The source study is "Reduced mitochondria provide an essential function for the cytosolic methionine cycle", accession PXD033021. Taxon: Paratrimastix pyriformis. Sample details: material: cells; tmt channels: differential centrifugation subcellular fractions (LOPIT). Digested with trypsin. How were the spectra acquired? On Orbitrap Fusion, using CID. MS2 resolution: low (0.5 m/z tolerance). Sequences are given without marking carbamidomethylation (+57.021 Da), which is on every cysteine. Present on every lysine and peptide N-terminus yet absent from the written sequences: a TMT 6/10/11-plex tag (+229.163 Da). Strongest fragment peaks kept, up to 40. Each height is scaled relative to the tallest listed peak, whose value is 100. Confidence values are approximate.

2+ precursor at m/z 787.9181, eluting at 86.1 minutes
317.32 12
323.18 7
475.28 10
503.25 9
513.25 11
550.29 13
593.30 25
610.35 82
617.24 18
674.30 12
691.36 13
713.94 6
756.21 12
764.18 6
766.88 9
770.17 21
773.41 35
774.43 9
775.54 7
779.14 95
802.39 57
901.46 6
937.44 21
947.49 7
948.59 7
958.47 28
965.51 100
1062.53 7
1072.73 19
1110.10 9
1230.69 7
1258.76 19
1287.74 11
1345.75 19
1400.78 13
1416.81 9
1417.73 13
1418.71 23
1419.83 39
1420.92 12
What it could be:
1. SWNGQYPPQLR (0.99)
Modified residues: only the fixed ones; Precursor mass error: +0.8 ppm; Share of listed intensity explained: 72%; Cleavages seen: 9 of 10; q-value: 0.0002; From protein: dihydropyrimidine dehydrogenase (NADP(+)) (PAPYR_2780, A0ABQ8UP25); Protein positions: 864-874; Taxon: Paratrimastix pyriformis
Explained peaks: 513.25 [y4+] | 610.35 [y5+] | 773.41 [y6+] | 901.46 [y7+] | 958.47 [y8+] | 1072.73 [y9+] | 1258.76 [y10+] | 317.32 [b1+] | 503.25 [b2+] | 617.24 [b3+] | 674.30 [b4+] | 802.39 [b5+] | 965.51 [b6+] | 1062.53 [b7+] | 1287.74 [b9+] | 1400.78 [b10+] | 593.30 [y5-NH3+] | 947.49 [b6-H2O+] | 475.28 [a2+] | 937.44 [a6+] | 779.14 [prec-H2O++] | 774.43 [y6+ iso1]